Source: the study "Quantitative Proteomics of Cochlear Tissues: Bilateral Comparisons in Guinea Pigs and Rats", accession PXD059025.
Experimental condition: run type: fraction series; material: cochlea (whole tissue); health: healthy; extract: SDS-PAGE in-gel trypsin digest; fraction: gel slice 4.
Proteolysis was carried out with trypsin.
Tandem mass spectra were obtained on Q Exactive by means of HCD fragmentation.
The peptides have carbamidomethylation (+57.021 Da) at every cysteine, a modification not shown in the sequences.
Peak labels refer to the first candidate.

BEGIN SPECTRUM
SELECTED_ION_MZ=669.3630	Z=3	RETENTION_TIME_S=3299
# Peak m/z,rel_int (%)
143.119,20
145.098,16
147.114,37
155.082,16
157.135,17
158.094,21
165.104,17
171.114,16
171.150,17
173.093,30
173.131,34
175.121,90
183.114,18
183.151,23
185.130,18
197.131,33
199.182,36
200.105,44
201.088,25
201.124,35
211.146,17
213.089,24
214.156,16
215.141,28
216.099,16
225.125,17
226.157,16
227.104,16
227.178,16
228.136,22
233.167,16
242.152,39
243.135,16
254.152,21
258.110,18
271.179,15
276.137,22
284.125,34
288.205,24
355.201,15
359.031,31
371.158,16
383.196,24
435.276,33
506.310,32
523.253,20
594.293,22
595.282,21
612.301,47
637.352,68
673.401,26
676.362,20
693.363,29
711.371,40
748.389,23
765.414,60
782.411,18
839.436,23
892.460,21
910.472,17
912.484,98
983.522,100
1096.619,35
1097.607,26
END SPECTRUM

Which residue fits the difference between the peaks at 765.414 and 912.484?
The spacing comes out at 147.070. That corresponds to phenylalanine (F), residue mass 147.068.

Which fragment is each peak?
* 143.12 = AV-CO internal
* 157.14 = LA-CO internal
* 158.09 = y1-NH3
* 171.11 = AV internal
* 173.13 = LS-CO internal
* 175.12 = y1
* 183.11 = LS-H2O internal
* 185.13 = LA internal
* 200.11 = AQ internal
* 201.12 = LS internal
* 213.09 = PD internal
* 214.16 = a2
* 225.13 = b2-NH3
* 242.15 = b2
* 271.18 = y2-NH3
* 276.14 = FQ internal
* 284.13 = PDA internal
* 288.21 = y2
* 371.16 = SPDA internal
* 383.20 = PDAV internal
* 435.28 = y3
* 506.31 = y4
* 523.25 = b5-H2O
* 594.29 = b6-H2O
* 595.28 = b6-NH3
* 612.30 = b6
* 637.35 = y5
* 693.36 = b7-H2O
* 711.37 = b7
* 748.39 = y6-NH3
* 765.41 = y6
* 782.41 = b8
* 892.46 = b9-H2O
* 910.47 = b9
* 912.48 = y7
* 983.52 = y8

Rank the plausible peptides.
QLSPDAVAQLAFQMAFLR (very high)

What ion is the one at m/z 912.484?
At m/z 912.484 the ion is y7, which denotes the last 7 residues (FQMAFLR), charge 1+.

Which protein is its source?
Carnitine O-palmitoyltransferase 2, mitochondrial (Cpt2, P18886, Rattus norvegicus), residues 460 to 477.

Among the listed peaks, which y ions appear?
y1, y2, y3, y4, y5, y6, y7 and y8.